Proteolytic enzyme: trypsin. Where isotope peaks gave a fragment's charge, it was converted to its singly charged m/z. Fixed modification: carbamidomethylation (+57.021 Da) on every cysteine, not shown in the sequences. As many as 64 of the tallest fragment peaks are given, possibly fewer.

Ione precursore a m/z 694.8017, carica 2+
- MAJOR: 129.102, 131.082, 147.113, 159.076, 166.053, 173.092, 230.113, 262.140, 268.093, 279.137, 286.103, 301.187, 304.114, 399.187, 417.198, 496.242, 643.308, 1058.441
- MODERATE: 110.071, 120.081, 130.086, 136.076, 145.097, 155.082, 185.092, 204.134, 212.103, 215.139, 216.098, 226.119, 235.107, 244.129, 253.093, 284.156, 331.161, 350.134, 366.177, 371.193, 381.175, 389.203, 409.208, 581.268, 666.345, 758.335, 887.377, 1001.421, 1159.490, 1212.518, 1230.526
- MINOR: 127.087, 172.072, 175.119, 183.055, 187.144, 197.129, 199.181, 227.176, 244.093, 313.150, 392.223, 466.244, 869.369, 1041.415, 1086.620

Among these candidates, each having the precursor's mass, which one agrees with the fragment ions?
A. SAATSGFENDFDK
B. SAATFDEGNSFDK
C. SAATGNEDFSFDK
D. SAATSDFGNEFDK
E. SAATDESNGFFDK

C
Tally of matched b and y ions: 9 for A, 10 for B, 14 for C, 9 for D and 9 for E.

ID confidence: 99%
Interpreted peaks:
imm F	120.081
y1-H2O	129.102
y1-NH3	130.086
a2	131.082
AT-CO internal	145.097
y1	147.113
AT-H2O internal	155.082
b2	159.076
GN internal	172.072
AT internal	173.092
b3-H2O	212.103
NE-CO internal	216.098
b3	230.113
FS internal	235.107
NE internal	244.093
y2-H2O	244.129
y2	262.140
b4-H2O	313.150
b4	331.161
DFS internal	350.134
y3	409.208
y4	496.242
y5	643.308
y6	758.335
y7-H2O	869.369
y7	887.377
y8	1001.421
y9-NH3	1041.415
y9	1058.441
y10	1159.490
y11-H2O	1212.518
y11	1230.526